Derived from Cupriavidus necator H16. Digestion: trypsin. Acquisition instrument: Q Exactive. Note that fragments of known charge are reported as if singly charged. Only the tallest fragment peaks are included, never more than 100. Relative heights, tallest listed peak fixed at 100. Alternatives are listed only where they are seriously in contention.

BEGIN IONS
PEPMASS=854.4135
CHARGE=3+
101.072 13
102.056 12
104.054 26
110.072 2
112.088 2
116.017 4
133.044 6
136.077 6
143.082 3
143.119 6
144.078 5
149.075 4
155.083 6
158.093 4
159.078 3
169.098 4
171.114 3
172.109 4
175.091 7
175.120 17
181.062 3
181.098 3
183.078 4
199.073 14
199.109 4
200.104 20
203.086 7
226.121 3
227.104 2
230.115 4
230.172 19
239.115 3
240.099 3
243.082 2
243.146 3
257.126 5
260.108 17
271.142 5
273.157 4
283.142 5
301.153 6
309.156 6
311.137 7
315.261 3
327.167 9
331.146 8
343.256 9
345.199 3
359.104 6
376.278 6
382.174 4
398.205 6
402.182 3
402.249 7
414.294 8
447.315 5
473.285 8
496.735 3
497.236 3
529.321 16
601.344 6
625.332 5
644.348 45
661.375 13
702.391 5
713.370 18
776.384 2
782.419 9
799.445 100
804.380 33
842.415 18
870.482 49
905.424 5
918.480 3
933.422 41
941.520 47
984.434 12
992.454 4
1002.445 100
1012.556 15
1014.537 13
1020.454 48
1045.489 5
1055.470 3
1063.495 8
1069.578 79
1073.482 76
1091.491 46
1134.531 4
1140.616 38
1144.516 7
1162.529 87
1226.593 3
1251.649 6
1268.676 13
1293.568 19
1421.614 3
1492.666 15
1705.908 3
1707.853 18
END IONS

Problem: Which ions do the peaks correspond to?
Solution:
175.120: y1
402.249: y4
473.285: y5
601.344: y6
702.391: y7
799.445: y8
870.482: y9
941.520: y10
1012.556: y11
1069.578: y12
1140.616: y13
1268.676: y14
343.256: b1
414.294: b2
529.321: b3
644.348: b4
804.380: b5
933.422: b6
1020.454: b7
1091.491: b8
1162.529: b9
1293.568: b10
1492.666: b12
158.093: y1-NH3
782.419: y8-NH3
1251.649: y14-NH3
1002.445: b7-H2O
1073.482: b8-H2O
1144.516: b9-H2O
315.261: a1
776.384: a5
905.424: a6
992.454: a7
1063.495: a8
1134.531: a9
143.082: int AA
143.119: int GL-CO
159.078: int SA
169.098: int AP
171.114: int GL
172.109: int QA-CO
175.091: int AM-CO
181.098: int PT-H2O
199.109: int PT
200.104: int QA
203.086: int AM
230.115: int TQ
257.126: int QAG
260.108: int MQ
271.142: int AGAA
283.142: int TQA-H2O
301.153: int TQA
309.156: int PTQ-H2O
327.167: int PTQ
331.146: int AMQ
398.205: int APTQ
402.182: int AAMQ
101.072: immonium Q
104.054: immonium M
112.088: immonium R-NH3
133.044: immonium C(cam)
230.172: cleaved tag

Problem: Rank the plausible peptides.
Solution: (tmt)-LADDC(cam)Q(deam)SAAMQAGAAAPTQAGGLR
Confidence: 0.99